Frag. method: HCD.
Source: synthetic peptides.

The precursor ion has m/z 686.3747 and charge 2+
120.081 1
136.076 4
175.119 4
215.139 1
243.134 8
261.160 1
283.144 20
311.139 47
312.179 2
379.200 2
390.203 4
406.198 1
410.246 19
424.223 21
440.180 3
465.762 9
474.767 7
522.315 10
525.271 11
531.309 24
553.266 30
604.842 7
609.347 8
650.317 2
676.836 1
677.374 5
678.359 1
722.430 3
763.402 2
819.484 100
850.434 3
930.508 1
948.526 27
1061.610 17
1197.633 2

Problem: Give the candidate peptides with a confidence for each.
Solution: YFIEPLSPIHR
Confidence: almost certain, 99%

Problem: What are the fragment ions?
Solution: 175.119 -> y1; 312.179 -> y2; 522.315 -> y4; 609.347 -> y5; 722.430 -> y6; 819.484 -> y7; 410.246 -> y7++; 948.526 -> y8; 474.767 -> y8++; 1061.610 -> y9; 531.309 -> y9++; 604.842 -> y10++; 311.139 -> b2; 424.223 -> b3; 553.266 -> b4; 650.317 -> b5; 763.402 -> b6; 850.434 -> b7; 1197.633 -> b10; 930.508 -> y8-H2O; 465.762 -> y8-H2O++; 283.144 -> a2; 525.271 -> a4; 677.374 -> parent-H2O++; 215.139 -> internal-IE-CO; 243.134 -> internal-IE; 261.160 -> internal-FI; 390.203 -> internal-FIE; 120.081 -> immonium F; 136.076 -> immonium Y